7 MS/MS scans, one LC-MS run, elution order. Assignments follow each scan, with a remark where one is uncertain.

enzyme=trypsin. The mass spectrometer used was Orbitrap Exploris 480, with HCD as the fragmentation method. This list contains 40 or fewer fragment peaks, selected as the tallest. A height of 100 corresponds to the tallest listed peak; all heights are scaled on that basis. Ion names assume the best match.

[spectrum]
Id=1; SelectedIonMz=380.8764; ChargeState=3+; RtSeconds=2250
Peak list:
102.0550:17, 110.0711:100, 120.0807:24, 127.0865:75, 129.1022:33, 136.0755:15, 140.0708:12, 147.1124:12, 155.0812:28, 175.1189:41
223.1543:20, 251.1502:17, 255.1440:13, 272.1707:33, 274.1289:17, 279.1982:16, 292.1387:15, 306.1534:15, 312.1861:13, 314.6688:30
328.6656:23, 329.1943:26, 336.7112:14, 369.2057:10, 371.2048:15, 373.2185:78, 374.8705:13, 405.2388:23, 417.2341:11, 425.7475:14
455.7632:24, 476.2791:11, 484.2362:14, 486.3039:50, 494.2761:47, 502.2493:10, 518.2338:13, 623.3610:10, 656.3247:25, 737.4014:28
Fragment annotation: a(1) (102.06), immonium H (110.07), y(1) (175.12), y(4)^2+ (279.20), y(5)^2+ (336.71), precursor-18^3+ (374.87), y(6)^2+ (405.24), y(7)^2+ (455.76)
Peptide matches:
#1 ETTHDLLRR 85%
Mods: none
Share of listed intensity explained: 25%
Order not fixed by the main ion series: E1-T2, L6-R8
Probably co-isolated: GPHINHLTPR/3 at m/z 381.21, with b(2) (155.08), y(2) (272.17), b(3) (292.14), y(3) (373.22), y(4) (486.30), y(5) (623.36), b(6) (656.32), y(6) (737.40)

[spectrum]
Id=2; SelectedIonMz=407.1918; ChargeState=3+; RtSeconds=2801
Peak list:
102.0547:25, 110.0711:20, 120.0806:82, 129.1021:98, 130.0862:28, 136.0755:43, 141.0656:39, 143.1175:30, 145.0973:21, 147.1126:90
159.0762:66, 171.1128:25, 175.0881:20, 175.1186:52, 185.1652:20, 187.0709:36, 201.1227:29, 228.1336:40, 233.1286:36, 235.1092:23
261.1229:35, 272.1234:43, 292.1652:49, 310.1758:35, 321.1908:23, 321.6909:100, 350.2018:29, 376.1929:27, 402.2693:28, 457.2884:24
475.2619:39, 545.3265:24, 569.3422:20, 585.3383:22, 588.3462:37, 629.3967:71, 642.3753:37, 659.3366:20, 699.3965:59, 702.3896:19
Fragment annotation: none
Peptide matches: no peptide assigned

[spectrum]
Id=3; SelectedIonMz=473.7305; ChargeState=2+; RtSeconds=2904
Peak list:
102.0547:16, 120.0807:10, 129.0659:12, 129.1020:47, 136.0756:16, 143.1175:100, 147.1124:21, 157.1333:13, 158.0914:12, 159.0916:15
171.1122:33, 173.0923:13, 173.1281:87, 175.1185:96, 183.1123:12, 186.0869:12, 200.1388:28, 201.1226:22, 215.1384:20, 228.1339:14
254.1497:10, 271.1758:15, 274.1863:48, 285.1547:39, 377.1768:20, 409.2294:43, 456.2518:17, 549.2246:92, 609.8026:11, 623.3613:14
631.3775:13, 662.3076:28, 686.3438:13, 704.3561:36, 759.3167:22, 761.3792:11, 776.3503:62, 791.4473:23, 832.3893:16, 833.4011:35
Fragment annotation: a(2) (143.12), y(1)-17 (158.09), b(2) (171.11), y(1) (175.12), int IN-28 (200.14), int IN (228.13), b(3) (285.15), y(3) (377.18), y(5) (549.22), y(6) (662.31), y(7)-17 (759.32), y(7) (776.35)
Peptide matches:
#1 GINLGDSDR 85%
Mods: none
Share of listed intensity explained: 47%
Order not fixed by the main ion series: G1-I2, G5-D6, S7-D8

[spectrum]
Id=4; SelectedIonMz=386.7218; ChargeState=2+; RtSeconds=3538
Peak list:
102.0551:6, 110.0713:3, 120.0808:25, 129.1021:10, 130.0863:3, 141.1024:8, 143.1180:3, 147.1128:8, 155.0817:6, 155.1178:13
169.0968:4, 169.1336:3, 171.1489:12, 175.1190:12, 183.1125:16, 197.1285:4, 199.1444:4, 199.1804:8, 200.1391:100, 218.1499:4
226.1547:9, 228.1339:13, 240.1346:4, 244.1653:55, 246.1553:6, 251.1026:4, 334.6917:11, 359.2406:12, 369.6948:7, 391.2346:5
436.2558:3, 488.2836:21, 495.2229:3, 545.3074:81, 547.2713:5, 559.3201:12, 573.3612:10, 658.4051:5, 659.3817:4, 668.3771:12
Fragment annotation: immonium F (120.08), y(1)-18 (129.10), y(1)-17 (130.09), y(1) (147.11), int GP (155.08), a(2) (200.14), y(2)-18 (226.15), b(2) (228.13), y(2) (244.17), y(3) (391.23), y(4) (488.28), y(5) (545.31)
Peptide matches:
#1 NIGPFPK 98%
Mods: none
Share of listed intensity explained: 63%
Order not fixed by the main ion series: N1-I2

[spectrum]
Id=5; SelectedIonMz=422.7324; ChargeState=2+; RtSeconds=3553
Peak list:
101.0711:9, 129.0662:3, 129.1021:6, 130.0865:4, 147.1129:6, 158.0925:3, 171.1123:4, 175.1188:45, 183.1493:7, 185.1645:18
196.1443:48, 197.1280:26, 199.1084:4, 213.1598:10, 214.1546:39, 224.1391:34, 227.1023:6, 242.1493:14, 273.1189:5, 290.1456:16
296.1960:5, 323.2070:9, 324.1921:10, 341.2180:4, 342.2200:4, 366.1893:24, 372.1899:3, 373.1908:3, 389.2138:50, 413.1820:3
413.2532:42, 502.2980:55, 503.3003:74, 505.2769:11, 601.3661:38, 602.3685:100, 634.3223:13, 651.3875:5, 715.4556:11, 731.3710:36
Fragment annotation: y(1)-18 (129.10), y(1)-17 (130.09), y(1) (147.11), a(2) (183.15), y(6)^2+ (366.19), y(4) (505.28), y(5) (634.32), y(6) (731.37)
Peptide matches:
#1 LPEWTAK 80%

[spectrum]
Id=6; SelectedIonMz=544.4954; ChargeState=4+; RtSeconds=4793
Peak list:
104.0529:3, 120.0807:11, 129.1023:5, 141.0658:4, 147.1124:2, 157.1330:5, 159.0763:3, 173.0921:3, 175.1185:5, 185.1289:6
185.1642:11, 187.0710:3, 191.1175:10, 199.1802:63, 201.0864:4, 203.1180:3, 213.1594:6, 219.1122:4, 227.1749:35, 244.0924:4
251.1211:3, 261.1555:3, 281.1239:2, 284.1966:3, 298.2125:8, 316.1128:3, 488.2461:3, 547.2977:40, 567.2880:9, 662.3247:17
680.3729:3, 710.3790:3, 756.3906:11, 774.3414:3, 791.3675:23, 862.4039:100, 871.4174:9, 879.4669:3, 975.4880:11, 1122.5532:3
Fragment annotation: none
Peptide matches: no confident match
Some peaks fit a peptide that may have been co-isolated: LLAEDPFQR/2 at m/z 544.79, with y(1) (175.12), b(2) (227.17), b(3) (298.21), y(4) (547.30), y(5) (662.32), y(6) (791.37), y(7) (862.40), y(8) (975.49)

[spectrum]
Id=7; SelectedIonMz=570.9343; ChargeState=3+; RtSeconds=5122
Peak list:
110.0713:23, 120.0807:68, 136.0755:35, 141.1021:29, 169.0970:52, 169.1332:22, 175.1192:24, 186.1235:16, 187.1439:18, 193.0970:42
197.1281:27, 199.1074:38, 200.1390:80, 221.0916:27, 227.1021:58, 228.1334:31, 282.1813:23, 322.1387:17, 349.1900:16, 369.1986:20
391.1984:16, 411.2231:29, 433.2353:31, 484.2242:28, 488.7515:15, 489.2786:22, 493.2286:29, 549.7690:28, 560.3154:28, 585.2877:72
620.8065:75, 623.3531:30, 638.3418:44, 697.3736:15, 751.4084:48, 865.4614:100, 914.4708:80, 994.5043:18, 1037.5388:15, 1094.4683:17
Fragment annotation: none
Peptide matches: unidentified
Some peaks fit a peptide that may have been co-isolated: NVGHEPHVDLAALPEPALEPAHAGSGIR/5 at m/z 571.70, with y(1) (175.12), y(5) (489.28), y(6) (560.32), y(7) (697.37), y(9) (865.46), y(10) (994.50)